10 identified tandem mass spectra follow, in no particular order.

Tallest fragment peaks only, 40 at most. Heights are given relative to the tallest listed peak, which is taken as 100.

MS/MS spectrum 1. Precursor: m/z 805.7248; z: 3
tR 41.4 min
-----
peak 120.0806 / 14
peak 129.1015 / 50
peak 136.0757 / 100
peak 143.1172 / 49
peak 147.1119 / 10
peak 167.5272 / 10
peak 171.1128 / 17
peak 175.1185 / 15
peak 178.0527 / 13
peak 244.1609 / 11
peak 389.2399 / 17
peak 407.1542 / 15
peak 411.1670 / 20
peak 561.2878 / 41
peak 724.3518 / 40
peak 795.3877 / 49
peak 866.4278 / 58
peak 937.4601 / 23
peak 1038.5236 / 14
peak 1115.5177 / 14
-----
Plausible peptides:
1. GIEEESLKNDVYTAAAYGDLEK, probability 90%
Precursor mass error: +1.5 ppm | Precursor neutral mass: 2414.153 Da | Order not fixed by the main ion series: G1-I2, E3-D10, V11-T13, G18-D19, L20-E21
Peak assignments: Y immonium (136.0757) | y8 (866.4278) | y1-H2O (129.1015) | y7 (795.3877) | a2 (143.1172) | y5 (561.2878) | y6 (724.3518) | y9 (937.4601) | b2 (171.1128) | y3 (389.2399) | internal-AYGD (407.1542) | b10 (1115.5177) | y1 (147.1119)

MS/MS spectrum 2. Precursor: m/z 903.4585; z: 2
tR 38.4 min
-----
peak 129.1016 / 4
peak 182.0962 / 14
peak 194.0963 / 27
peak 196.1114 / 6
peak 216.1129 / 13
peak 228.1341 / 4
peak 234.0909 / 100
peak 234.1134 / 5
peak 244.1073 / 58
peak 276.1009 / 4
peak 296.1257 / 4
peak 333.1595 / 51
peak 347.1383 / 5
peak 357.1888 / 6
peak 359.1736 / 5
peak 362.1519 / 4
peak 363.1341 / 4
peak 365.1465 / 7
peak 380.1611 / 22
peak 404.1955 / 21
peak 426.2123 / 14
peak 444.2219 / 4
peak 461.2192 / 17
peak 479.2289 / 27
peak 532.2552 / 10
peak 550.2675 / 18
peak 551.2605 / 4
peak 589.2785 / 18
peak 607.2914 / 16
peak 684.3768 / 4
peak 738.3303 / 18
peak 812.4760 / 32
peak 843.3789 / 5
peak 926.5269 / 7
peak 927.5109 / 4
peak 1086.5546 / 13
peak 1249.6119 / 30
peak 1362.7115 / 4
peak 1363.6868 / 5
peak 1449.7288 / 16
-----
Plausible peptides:
1. GWISIYC(+57.02)NPPRPAFK, probability 99%
Precursor mass error: -3.2 ppm | Precursor neutral mass: 1804.902 Da | Order not fixed by the main ion series: G1-W2, P9-K15
Peak assignments: b2 (244.1073) | y7 (812.4760) | y10 (1249.6119) | y12 (1449.7288) | b4-H2O (426.2123) | y9 (1086.5546) | a2 (216.1129) | y8 (926.5269) | b3 (357.1888) | y11 (1362.7115) | b4 (444.2219) | y1-H2O (129.1016)

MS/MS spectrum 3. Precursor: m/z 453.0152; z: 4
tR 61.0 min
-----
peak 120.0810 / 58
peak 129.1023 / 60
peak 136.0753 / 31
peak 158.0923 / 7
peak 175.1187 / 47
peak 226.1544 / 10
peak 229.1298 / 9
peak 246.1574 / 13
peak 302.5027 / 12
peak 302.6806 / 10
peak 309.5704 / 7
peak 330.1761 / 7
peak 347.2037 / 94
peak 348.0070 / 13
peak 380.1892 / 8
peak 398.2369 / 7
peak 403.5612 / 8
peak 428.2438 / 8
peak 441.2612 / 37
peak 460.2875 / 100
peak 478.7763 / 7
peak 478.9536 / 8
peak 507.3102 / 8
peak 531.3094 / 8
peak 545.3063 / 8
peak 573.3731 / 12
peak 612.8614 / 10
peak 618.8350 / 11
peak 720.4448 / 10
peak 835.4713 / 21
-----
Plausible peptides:
1. PKQIHEIKDFLLTAR, probability 98%
Precursor mass error: +0.5 ppm | Precursor neutral mass: 1808.032 Da | Order not fixed by the main ion series: P1-K2, Q3-H5, E6-K8
Peak assignments: y4 (460.2875) | y3 (347.2037) | F immonium (120.0810) | y1 (175.1187) | y7 (835.4713) | y2 (246.1574) | y5 (573.3731) | b10++ (618.8350) | b2 (226.1544) | y6 (720.4448) | b5++ (302.6806) | y2-NH3 (229.1298) | b9++ (545.3063) | y3-NH3 (330.1761) | y1-NH3 (158.0923)

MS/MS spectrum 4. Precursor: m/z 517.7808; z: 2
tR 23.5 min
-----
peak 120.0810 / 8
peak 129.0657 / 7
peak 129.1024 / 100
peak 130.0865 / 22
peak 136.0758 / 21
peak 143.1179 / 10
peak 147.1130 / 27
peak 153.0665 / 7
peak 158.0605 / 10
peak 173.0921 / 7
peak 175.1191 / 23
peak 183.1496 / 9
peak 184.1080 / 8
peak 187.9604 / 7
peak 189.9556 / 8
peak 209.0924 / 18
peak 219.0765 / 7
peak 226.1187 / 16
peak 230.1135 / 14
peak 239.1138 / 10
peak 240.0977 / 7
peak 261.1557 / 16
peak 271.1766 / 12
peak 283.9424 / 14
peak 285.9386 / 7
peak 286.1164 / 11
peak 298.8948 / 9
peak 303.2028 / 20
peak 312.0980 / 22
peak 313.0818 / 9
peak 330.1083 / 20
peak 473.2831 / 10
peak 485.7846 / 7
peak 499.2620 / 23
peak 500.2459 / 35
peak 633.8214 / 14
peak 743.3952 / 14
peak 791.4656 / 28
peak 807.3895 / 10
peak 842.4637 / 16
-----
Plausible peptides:
1. KVEM(+15.99)LDGVK, probability 90%
Precursor mass error: -0.7 ppm | Precursor neutral mass: 1033.547 Da | Order not fixed by the main ion series: K1-V2, E3-D6, G7-V8
Peak assignments: y1-H2O (129.1024) | y1 (147.1130) | y1-NH3 (130.0865) | y3 (303.2028) | y8-CH4SO (842.4637) | y7-CH4SO (743.3952) | y7 (807.3895) | precursor-CH4SO++ (485.7846)

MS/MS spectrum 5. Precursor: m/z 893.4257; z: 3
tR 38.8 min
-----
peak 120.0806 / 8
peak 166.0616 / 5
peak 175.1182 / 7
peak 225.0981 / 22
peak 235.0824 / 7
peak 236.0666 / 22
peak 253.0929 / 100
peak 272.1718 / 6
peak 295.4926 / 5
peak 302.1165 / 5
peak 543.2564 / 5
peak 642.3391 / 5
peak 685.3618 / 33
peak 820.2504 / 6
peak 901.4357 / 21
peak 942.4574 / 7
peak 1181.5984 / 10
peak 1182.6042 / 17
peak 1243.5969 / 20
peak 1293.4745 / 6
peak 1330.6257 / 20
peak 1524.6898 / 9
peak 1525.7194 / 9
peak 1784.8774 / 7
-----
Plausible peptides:
1. DHPGM(+15.99)IQVFLGHSGGLDTDGNELPR, probability 90%
Precursor mass error: -0.1 ppm | Precursor neutral mass: 2677.255 Da | Order not fixed by the main ion series: D1-H2, P3-Q7, F9-L10, G11-H12, G14-D17, T18-D19, G20-L23
Peak assignments: b2 (253.0929) | y6 (685.3618) | a2 (225.0981) | y8 (901.4357) | y13 (1330.6257) | y12 (1243.5969) | y15 (1524.6898) | F immonium (120.0806) | y1 (175.1182) | y17 (1784.8774) | y18++ (942.4574) | b2-H2O (235.0824) | y2 (272.1718) | internal-PGM(+15.99) (302.1165) | internal-PGM(+15.99)IQ (543.2564)

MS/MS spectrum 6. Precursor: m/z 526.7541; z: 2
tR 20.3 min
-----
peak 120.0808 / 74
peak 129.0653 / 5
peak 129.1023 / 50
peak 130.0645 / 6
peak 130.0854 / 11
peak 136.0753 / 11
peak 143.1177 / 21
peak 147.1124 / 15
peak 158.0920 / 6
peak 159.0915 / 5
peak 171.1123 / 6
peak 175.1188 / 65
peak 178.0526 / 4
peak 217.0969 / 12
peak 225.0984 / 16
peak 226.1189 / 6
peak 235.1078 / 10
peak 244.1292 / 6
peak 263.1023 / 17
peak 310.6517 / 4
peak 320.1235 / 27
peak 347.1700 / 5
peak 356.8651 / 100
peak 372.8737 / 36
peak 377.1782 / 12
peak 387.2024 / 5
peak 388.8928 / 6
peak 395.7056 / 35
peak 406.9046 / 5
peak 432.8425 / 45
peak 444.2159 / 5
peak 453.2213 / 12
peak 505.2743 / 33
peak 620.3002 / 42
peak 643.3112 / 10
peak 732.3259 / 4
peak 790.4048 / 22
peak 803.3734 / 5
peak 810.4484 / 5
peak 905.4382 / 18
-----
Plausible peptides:
1. FDGIDKSDR, probability 99%
Precursor mass error: +0.2 ppm | Precursor neutral mass: 1051.494 Da | Order not fixed by the main ion series: S7-D8
Peak assignments: F immonium (120.0808) | y1 (175.1188) | y5 (620.3002) | y7++ (395.7056) | y4 (505.2743) | b3 (320.1235) | y7 (790.4048) | internal-GI-CO (143.1177) | y8 (905.4382) | b2 (263.1023) | y8++ (453.2213) | y3 (377.1782) | a2 (235.1078) | internal-GI (171.1123) | y1-NH3 (158.0920) | internal-DK (244.1292) | y8-H2O++ (444.2159) | y5++ (310.6517)

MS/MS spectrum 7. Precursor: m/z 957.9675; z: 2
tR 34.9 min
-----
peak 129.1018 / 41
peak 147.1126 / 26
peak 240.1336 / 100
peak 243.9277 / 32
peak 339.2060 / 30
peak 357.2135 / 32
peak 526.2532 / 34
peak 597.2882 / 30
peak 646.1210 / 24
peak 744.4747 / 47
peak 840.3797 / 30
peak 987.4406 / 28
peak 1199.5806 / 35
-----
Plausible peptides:
1. EKVNNMVLFDQATYDK, probability 90%
Precursor mass error: +0.6 ppm | Precursor neutral mass: 1913.920 Da | Order not fixed by the main ion series: E1-V3, N4-M6, V7-L8, D10-Q11, T13-D15
Peak assignments: b2-H2O (240.1336) | y1-H2O (129.1018) | y10 (1199.5806) | y4 (526.2532) | b3 (357.2135) | y7 (840.3797) | b3-H2O (339.2060) | y5 (597.2882) | y8 (987.4406) | y1 (147.1126)

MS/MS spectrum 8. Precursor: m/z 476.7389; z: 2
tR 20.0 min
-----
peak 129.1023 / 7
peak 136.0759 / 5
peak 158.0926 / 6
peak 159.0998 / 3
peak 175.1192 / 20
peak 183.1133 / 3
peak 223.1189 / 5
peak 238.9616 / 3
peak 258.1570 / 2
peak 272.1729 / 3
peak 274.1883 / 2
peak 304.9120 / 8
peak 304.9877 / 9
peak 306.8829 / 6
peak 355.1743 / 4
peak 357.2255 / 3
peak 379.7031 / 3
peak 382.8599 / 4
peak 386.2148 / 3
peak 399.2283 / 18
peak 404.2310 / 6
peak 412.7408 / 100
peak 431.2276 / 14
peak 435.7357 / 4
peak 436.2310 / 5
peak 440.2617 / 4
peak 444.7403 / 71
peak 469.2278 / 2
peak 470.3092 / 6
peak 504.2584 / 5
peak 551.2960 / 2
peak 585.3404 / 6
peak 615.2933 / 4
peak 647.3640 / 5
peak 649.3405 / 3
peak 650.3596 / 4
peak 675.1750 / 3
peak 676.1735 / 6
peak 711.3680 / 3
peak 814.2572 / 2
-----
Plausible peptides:
1. M(+15.99)RDIM(+15.99)VR, probability 90%
Precursor mass error: +0.3 ppm | Precursor neutral mass: 951.463 Da | Order not fixed by the main ion series: M1-R2, D3-M5
Peak assignments: precursor-CH4SO++ (444.7403) | y1 (175.1192) | y4-CH4SO (470.3092) | y1-NH3 (158.0926) | b3-CH4SO (355.1743) | b5-CH4SO (615.2933) | y5 (649.3405) | y3-CH4SO (357.2255) | y2 (274.1883)

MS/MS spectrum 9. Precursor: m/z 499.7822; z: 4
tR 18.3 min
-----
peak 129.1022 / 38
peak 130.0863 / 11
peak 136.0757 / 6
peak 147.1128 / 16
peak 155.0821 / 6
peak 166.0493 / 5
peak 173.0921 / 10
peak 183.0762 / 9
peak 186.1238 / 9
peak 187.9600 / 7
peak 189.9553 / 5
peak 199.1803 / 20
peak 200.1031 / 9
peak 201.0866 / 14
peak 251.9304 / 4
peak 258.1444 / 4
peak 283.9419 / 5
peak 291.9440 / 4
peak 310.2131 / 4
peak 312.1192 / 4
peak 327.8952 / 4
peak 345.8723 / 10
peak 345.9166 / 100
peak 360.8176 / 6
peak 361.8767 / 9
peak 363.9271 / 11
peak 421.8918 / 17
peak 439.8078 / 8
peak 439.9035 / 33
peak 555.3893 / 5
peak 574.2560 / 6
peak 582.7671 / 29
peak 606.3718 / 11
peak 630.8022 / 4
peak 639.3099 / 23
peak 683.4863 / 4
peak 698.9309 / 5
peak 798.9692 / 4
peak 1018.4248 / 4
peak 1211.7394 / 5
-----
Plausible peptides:
1. AQAEAEGKPSESKKPIVVK, probability 90%
Precursor mass error: -0.2 ppm | Precursor neutral mass: 1995.100 Da | Order not fixed by the main ion series: A1-Q2, A3-E4, A5-E6, G7-K8, P9-K13, P15-V18
Peak assignments: y1-H2O (129.1022) | y1 (147.1128) | y1-NH3 (130.0863) | y11++ (606.3718) | b2 (200.1031) | b2-NH3 (183.0762) | y5 (555.3893) | y13++ (698.9309) | y11 (1211.7394) | y15++ (798.9692) | y6 (683.4863)

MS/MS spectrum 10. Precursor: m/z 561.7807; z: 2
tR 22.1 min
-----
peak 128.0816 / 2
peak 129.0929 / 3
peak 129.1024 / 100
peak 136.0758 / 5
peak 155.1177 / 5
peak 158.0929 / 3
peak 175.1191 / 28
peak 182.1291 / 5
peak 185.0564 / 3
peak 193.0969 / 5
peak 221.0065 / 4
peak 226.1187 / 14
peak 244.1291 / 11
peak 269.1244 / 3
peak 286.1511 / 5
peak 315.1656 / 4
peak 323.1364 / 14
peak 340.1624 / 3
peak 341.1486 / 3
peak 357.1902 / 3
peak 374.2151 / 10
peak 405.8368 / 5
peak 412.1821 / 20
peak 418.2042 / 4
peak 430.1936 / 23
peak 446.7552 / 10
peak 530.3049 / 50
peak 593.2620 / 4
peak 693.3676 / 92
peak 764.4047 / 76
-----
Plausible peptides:
1. DDKAYGVAQR, probability 99%
Precursor mass error: +0.3 ppm | From protein: Small ribosomal subunit protein RACK1z (RACK1A, O24456) | Residues: 48-57 | Protein's organism: Arabidopsis thaliana | Precursor neutral mass: 1121.547 Da | Order not fixed by the main ion series: G6-V7, A8-Q9
Peak assignments: y6 (693.3676) | y7 (764.4047) | y5 (530.3049) | y1 (175.1191) | b4 (430.1936) | b4-H2O (412.1821) | internal-DK (244.1291) | y8++ (446.7552) | y3 (374.2151) | Y immonium (136.0758) | y2-NH3 (286.1511) | b5 (593.2620) | internal-DKA (315.1656) | y3-NH3 (357.1902) | b3-H2O (341.1486) | y1-NH3 (158.0929)

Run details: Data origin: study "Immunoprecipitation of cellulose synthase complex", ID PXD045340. The origin of the sample is Arabidopsis thaliana. The sample: material: seedlings; genotype: expressing LTi6b-GFP; treatment: control bait LTi6b-GFP; time: 10 days old; extract: GFP-Trap immunoprecipitation, on-bead trypsin digest. enzyme=trypsin. Run on Q Exactive, fragmented with HCD.